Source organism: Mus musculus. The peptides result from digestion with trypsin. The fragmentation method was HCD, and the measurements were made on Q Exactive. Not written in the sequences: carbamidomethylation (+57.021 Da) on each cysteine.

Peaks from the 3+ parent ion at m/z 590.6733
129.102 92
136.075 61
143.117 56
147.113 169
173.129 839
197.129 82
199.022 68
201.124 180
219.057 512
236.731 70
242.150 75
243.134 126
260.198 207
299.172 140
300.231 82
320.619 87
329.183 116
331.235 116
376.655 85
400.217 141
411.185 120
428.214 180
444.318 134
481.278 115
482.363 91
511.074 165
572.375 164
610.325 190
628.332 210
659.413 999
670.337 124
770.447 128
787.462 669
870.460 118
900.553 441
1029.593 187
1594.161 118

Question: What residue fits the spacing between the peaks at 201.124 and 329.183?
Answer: The interval measures 128.059 and matches glutamine (Q), residue mass 128.059.

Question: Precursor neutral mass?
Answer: From (m/z − 1.00728) × 3 we get 1768.998 Da.

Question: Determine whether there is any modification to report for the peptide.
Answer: No reportable modification.

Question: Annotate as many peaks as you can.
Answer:
| m/z | ion |
|---|---|
| 129.10 | y(1)-H2O |
| 147.11 | y(1) |
| 173.13 | a(2) |
| 201.12 | b(2) |
| 242.15 | internal LQ |
| 243.13 | internal LE |
| 260.20 | y(2) |
| 299.17 | internal QGL |
| 329.18 | b(3) |
| 331.24 | y(3) |
| 400.22 | internal SQLA |
| 428.21 | internal QGLE |
| 444.32 | y(4) |
| 481.28 | b(5)-H2O |
| 572.38 | y(5) |
| 610.33 | b(6)-H2O |
| 628.33 | b(6) |
| 659.41 | y(6) |
| 770.45 | y(7)-NH3 |
| 787.46 | y(7) |
| 870.46 | b(8) |
| 900.55 | y(8) |
| 1029.59 | y(9) |

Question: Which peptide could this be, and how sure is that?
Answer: TVQGLEIELQSQLALK [99%]

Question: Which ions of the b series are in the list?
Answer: b2, b3, b6 and b8.

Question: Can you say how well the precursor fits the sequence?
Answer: m/z (calc) = 590.6718; error = +2.6 ppm.

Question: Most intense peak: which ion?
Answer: m/z 659.413 represents y(6), namely the last 6 residues (SQLALK), charge 1+.